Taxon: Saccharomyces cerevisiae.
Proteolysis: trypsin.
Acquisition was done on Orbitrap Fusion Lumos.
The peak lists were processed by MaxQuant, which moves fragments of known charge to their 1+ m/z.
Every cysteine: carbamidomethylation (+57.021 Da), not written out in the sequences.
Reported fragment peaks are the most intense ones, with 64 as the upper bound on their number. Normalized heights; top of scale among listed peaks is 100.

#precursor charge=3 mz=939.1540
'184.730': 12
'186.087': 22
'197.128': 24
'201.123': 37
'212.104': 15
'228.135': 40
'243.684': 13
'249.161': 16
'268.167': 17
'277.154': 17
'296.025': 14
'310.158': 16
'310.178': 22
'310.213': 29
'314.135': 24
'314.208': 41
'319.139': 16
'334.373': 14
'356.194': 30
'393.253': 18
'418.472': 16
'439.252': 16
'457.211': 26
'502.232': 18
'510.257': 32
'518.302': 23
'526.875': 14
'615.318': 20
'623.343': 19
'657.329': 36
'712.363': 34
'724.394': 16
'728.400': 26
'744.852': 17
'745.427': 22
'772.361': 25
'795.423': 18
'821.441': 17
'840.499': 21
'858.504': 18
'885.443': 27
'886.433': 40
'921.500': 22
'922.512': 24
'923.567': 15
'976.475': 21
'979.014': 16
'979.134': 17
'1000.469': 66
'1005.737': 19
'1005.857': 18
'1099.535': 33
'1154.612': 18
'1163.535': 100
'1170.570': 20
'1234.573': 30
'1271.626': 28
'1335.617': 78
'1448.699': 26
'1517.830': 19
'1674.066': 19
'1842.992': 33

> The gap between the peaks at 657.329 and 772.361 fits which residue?
The peaks are 115.032 apart, matching aspartate (D) with residue mass 115.027.

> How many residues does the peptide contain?
Length: 25 residues.

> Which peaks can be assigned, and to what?
310.178 [y2] | 457.211 [y3] | 657.329 [y5] | 772.361 [y6] | 885.443 [y7] | 1000.469 [y8] | 1163.535 [y9] | 1234.573 [y10] | 1335.617 [y11] | 1448.699 [y12] | 201.123 [b2] | 314.208 [b3] | 745.427 [b7] | 858.504 [b8] | 821.441 [y7-64] | 1099.535 [y9-64] | 1170.570 [y10-64] | 1271.626 [y11-64] | 728.400 [b7-17] | 840.499 [b8-18] | 1154.612 [b11-17] | 310.213 [internal-PVL] | 314.135 [internal-PSE] | 319.139 [internal-NGF] | 510.257 [internal-PSEPV] | 623.343 [internal-PSEPVL]

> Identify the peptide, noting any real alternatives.
1. SIILNGFIPSEPVLTAYDLDSIM[Oxidation]YK (very high)